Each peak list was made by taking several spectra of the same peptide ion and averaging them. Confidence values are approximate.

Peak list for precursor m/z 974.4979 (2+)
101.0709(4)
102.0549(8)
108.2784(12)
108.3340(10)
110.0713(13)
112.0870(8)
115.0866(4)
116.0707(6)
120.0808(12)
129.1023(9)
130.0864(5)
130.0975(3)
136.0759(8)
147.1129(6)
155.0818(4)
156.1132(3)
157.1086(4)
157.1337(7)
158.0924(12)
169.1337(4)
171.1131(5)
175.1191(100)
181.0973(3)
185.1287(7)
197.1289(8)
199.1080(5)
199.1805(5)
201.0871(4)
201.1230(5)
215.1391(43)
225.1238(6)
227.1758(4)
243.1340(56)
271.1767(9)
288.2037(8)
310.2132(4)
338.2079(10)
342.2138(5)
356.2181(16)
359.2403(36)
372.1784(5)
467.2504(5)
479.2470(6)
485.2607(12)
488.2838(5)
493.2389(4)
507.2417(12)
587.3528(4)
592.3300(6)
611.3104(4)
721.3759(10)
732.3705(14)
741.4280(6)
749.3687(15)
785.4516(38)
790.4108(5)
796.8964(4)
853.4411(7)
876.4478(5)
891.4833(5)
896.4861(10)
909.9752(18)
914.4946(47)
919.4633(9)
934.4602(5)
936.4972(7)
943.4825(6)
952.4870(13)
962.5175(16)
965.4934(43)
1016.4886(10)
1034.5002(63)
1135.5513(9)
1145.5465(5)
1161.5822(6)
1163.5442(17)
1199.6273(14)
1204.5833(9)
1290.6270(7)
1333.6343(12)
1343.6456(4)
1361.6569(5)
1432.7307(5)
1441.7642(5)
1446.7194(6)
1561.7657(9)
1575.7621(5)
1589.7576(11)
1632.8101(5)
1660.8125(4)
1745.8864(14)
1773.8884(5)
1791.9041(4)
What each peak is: 102.0549 -> a1 | 112.0870 -> immonium R-NH3 | 157.1086 -> y1-H2O | 157.1337 -> AL-CO internal | 158.0924 -> y1-NH3 | 171.1131 -> GL internal | 175.1191 -> y1 | 181.0973 -> PT-H2O internal | 185.1287 -> AL internal | 199.1080 -> PT internal | 199.1805 -> LL-CO internal | 201.0871 -> EA internal | 201.1230 -> TV internal | 215.1391 -> a2 | 225.1238 -> b2-H2O | 227.1758 -> LL internal | 243.1340 -> b2 | 271.1767 -> y2-NH3 | 288.2037 -> y2 | 338.2079 -> b3-H2O | 342.2138 -> y3-NH3 | 356.2181 -> b3 | 359.2403 -> y3 | 479.2470 -> a4 | 488.2838 -> y4 | 507.2417 -> b4 | 587.3528 -> y5 | 721.3759 -> y13^2 | 749.3687 -> b6 | 785.4516 -> y7 | 796.8964 -> y14^2 | 853.4411 -> y15^2 | 896.4861 -> y8-H2O | 909.9752 -> y16^2 | 914.4946 -> y8 | 965.4934 -> precursor-H2O^2 | 1016.4886 -> b9-H2O | 1034.5002 -> b9 | 1135.5513 -> a10 | 1145.5465 -> b10-H2O | 1163.5442 -> b10 | 1199.6273 -> y11 | 1333.6343 -> a12 | 1343.6456 -> b12-H2O | 1361.6569 -> b12 | 1441.7642 -> y13 | 1561.7657 -> a14 | 1575.7621 -> y14-NH3 | 1589.7576 -> b14 | 1632.8101 -> a15 | 1660.8125 -> b15 | 1745.8864 -> a16 | 1773.8884 -> b16
Rank 1: ELLEIEGLDEPTVEALR plus a sodium ion in place of a proton (+21.982 Da), site not determined
Conf.: 99%
Protein: Transcription termination/antitermination protein NusA (nusA, P0AFF6)
Organism: Escherichia coli

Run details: Sample organism: Escherichia coli. Fragmentation method: HCD.